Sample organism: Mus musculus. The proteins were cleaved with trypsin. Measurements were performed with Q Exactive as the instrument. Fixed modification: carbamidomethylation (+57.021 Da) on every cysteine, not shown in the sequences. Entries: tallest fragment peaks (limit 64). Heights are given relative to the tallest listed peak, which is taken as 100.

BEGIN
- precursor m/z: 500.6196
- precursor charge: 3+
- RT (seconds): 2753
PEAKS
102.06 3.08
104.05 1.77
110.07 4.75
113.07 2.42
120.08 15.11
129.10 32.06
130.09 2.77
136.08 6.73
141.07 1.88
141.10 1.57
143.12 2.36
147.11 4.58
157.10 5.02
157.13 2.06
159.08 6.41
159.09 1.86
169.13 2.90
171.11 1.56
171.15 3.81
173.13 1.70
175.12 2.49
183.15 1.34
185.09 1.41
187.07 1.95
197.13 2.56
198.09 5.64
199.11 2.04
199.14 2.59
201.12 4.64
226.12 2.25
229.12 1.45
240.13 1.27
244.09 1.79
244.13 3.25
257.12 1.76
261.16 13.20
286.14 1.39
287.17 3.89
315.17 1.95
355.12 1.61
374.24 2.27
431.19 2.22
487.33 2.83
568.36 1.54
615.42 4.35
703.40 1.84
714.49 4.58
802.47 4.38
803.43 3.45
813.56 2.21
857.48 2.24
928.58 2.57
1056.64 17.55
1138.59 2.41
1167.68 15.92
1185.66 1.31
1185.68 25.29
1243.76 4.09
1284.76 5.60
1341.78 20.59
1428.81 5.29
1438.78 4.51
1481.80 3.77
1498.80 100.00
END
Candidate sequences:
1. ASGVEGADVVKLLNK - firm
Calculated monoisotopic mass: 1498.8355 Da; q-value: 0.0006; Protein match: Hexokinase-1 (Hk1, P17710); Protein's organism: Mus musculus; Observed mass: 1498.837 Da; Order not fixed by the main ion series: G6-A7
Annotation: 147.11 is y1+ +K, 261.16 is y2+ +N, 374.24 is y3+ +L, 487.33 is y4+ +L, 615.42 is y5+ +K, 714.49 is y6+ +V, 813.56 is y7+ +V, 928.58 is y8+ +D, 1056.64 is y10+ +GA, 1185.68 is y11+ +E, 1284.76 is y12+ +V, 1341.78 is y13+ +G, 1428.81 is y14+ +S, 159.08 is b2+ +AS, 315.17 is b4+ +GV, 129.10 is y1-H2O+, 130.09 is y1-NH3+, 244.13 is y2-NH3+, 1167.68 is y11-H2O+, 141.07 is b2-H2O+, 198.09 is b3-H2O+, 287.17 is a4+, 244.09 is internal GAD, 286.14 is internal GVE, 102.06 is immonium E